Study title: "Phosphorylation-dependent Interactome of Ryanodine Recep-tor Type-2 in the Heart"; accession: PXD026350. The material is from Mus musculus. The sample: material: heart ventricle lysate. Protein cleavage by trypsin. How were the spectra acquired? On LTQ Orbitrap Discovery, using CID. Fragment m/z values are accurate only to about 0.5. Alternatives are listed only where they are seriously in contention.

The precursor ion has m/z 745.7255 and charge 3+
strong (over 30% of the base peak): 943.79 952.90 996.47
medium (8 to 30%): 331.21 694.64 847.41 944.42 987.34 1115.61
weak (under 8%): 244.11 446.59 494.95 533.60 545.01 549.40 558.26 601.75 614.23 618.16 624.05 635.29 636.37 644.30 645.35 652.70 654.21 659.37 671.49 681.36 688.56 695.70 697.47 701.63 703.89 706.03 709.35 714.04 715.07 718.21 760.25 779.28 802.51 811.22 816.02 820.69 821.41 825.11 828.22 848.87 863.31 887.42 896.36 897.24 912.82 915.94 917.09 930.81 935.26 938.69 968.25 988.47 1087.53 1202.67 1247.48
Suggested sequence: [+57.0215]-VKQEGILYVDDASSQTISPK
How sure: low
Next best: VKQE[+57.0215]GILYVDDASSQTISPK [very low]; VK[+57.0215]QEGILYVDDASSQTISPK [very low]
Assigned peaks for the leading candidate:
244.11 → y2+
331.21 → y3+
601.75 → b10++
659.37 → b11++
694.64 → b12++
706.03 → y13++
760.25 → y7+
847.41 → y8+ or y16++
896.36 → b16++
943.79 → b17-H2O++
952.90 → b17++
987.34 → b18-H2O++
996.47 → b18++
1087.53 → b9+
1202.67 → b10+
1247.48 → y12+